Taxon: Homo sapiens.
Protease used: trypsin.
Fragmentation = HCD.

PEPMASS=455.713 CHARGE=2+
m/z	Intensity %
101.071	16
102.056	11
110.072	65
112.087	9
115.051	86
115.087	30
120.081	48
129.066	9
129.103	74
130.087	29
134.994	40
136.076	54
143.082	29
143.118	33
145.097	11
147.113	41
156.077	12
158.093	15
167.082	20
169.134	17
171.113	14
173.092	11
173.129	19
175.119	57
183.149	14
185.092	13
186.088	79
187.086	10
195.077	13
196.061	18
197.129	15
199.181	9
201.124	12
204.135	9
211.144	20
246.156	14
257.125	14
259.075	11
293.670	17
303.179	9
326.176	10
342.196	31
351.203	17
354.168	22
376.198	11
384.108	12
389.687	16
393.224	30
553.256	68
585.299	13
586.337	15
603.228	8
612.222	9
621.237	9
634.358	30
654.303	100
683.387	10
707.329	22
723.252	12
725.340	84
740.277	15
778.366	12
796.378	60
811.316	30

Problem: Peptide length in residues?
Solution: It has 8 residues.

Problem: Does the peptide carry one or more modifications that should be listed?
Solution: Yes, list carbamylation on the N-terminus and carbamidomethylation on C5.

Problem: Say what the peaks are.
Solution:
654.30 → y5
115.05 → b1
725.34 → y6
186.09 → b2
553.26 → y4
796.38 → y7
175.12 → y1
120.08 → Imm-F
115.09 → internal AA-CO
393.22 → y3
143.08 → internal AA
354.17 → y6-H2O++
707.33 → y6-H2O
389.69 → y7-H2O++
158.09 → a2
257.13 → b3
246.16 → y2
778.37 → y7-H2O
145.10 → internal AT-CO
376.20 → y3-NH3
173.09 → internal AT
112.09 → Imm-R-NH3

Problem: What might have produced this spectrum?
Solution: (carb)-AAATC(cam)FAR
Conf.: 99%
Next best: n/a

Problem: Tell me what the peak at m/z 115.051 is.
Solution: What appears at m/z 115.051 is b1, namely the first residue (A), charge 1+.

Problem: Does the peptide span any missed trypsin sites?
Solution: The peptide contains none.